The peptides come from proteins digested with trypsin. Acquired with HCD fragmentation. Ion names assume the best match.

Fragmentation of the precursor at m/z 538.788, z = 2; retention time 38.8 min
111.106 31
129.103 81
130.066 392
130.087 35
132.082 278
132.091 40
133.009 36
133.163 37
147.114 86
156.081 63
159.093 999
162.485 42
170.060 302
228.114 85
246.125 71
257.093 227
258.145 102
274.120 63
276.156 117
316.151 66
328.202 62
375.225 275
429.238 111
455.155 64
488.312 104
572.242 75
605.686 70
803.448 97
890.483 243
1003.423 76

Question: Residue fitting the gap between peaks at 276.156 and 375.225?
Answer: For a gap of 99.069, the match is valine (V), with residue mass 99.068.

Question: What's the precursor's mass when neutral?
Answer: That works out to 1075.561 Da: (m/z − 1.00728) × 2.

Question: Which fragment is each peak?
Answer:
m/z 147.114: y1+
m/z 276.156: y2+
m/z 375.225: y3+
m/z 488.312: y4+
m/z 803.448: y7+
m/z 890.483: y8+
m/z 274.120: b2+
m/z 129.103: y1-H2O+
m/z 130.087: y1-NH3+
m/z 258.145: y2-H2O+
m/z 246.125: a2+
m/z 316.151: internal SEV
m/z 429.238: internal SEVL
m/z 159.093: Imm-W

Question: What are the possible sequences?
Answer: WSSEVLVQ[Deamidated]K, 99%

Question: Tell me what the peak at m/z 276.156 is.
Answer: The ion y2+ accounts for m/z 276.156: the last 2 residues (QK), charge 1+.

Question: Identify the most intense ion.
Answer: m/z 159.093 is identified as Imm-W, representing the immonium ion of tryptophan.

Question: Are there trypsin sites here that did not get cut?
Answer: No missed cleavages.

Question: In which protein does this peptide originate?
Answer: PDCD10 and GCKIII kinases-associated protein 1 (PGCKA1, Q8IY42), residues 45 to 53.